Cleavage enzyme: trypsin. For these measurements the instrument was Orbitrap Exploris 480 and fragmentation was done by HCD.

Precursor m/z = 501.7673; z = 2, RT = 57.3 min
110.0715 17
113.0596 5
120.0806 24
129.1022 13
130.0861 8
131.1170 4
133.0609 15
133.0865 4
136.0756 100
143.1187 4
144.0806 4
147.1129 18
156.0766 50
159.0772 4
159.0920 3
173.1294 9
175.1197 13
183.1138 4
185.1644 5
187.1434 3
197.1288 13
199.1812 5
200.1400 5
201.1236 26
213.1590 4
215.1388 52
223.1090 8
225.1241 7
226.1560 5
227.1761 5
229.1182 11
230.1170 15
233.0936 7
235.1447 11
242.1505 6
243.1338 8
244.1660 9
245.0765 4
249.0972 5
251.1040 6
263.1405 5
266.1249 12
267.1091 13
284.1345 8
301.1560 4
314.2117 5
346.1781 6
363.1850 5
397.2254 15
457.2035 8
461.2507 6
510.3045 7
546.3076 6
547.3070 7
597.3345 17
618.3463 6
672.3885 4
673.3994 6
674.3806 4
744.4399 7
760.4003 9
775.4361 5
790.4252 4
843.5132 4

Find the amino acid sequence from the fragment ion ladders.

In neutral form, the 2+ precursor at m/z 501.7673 has a mass of 1001.520 Da.

The y ladder begins at 19.018 (water plus a proton) and is read from the C-terminus:
y1 156.0766: +137.0588 = H
y2 284.1345: +128.0579 = Q
y3 397.2254: +113.0909 = L/I
y4 510.3045: +113.0791 = L/I
y5 597.3345: +87.0300 = S
y6 760.4003: +163.0658 = Y
End of the y ladder to MH+: 242.13 = a gap consistent with E + L/I, or K + N

Combined: [242.13]YSLLQH. These steps give only the mass of each gap. I and L are not distinguished.

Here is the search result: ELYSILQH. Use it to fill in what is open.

242.13: EL, 242.127 by calculation
Total: 1001.518 Da calculated, 1001.520 Da from the precursor.

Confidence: 0.99
Fragment ions: 136.08 [imm. Y], 215.14 [a2], 156.08 [y1], 201.12 [internal SI], 110.07 [imm. H], 597.33 [y5], 397.23 [y3], 267.11 [y2-NH3], 266.12 [y2-H2O], 173.13 [internal SI-CO], 760.40 [y6], 284.13 [y2], 243.13 [b2], 223.11 [internal YS-CO], 225.12 [b2-H2O], 233.09 [internal YS-H2O], 510.30 [y4], 242.15 [internal LQ], 251.10 [internal YS], 227.18 [internal IL], 199.18 [internal IL-CO], 183.11 [internal SI-H2O]